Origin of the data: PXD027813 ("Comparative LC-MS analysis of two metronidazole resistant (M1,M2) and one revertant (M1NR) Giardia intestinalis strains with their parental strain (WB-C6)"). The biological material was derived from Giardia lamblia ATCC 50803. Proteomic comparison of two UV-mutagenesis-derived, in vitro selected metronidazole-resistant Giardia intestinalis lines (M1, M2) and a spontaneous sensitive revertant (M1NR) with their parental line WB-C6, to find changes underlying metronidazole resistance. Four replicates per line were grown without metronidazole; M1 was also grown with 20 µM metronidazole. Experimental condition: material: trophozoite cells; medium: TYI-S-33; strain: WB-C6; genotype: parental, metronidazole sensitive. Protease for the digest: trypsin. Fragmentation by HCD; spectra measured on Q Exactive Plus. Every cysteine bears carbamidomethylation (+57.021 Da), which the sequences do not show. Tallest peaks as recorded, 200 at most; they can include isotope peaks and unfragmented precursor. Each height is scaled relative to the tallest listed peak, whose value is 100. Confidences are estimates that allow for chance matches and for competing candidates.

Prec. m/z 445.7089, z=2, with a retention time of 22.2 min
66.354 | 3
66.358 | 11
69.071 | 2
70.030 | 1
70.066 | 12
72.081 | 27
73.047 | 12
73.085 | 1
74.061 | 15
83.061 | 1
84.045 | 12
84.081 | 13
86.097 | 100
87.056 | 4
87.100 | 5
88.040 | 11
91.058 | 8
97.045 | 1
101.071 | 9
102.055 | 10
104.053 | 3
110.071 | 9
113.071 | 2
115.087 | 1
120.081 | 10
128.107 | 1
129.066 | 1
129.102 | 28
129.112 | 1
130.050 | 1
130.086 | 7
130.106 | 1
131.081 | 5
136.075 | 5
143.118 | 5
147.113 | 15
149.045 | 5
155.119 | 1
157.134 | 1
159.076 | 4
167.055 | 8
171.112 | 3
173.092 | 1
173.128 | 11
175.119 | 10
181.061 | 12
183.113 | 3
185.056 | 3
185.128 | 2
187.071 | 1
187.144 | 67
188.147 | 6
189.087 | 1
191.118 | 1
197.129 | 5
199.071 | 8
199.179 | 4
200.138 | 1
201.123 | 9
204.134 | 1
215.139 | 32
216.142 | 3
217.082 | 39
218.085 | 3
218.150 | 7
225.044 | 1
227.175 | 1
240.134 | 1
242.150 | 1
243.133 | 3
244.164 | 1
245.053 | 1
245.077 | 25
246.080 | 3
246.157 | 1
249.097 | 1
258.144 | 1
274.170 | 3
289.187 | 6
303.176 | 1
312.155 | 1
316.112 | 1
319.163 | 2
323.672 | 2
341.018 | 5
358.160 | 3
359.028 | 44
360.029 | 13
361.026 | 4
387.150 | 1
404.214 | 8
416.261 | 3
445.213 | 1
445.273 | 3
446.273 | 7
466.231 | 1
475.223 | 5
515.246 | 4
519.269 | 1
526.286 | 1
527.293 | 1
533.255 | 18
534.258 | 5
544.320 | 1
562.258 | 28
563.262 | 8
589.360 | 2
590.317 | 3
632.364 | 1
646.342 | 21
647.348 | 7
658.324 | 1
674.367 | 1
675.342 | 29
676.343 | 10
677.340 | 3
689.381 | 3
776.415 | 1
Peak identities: [(147.11, "y1 +K"), (218.15, "y2 +A"), (289.19, "y3 +A"), (404.21, "y4 +D"), (533.26, "y5 +E"), (646.34, "y6 +I"), (323.67, "y6²⁺"), (245.08, "b2 +DE"), (358.16, "b3 +I"), (129.10, "y1-H2O"), (130.09, "y1-NH3"), (200.14, "y2-H2O"), (201.12, "y2-NH3"), (515.25, "y5-H2O"), (88.04, "a1"), (217.08, "a2"), (316.11, "EDA internal"), (387.15, "EDAA internal"), (84.05, "imm. E-H2O"), (84.08, "imm. K-NH3"), (86.10, "imm. L/I"), (102.06, "imm. E"), (87.10, "imm. L/I M+1"), (218.09, "a2 M+1"), (246.08, "b2 M+1"), (534.26, "y5 M+1"), (647.35, "y6 M+1")]
First choice: DEIEDAAK
How sure: secure, 99%
Formula: C36H59N9O17
Monoisotopic mass: 889.4029 Da
Explained intensity: 40%
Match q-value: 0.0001
Protein match: Uncharacterized protein (GL50803_0024537, A8BML6)
Species: Giardia intestinalis
Precursor neutral mass: 889.403 Da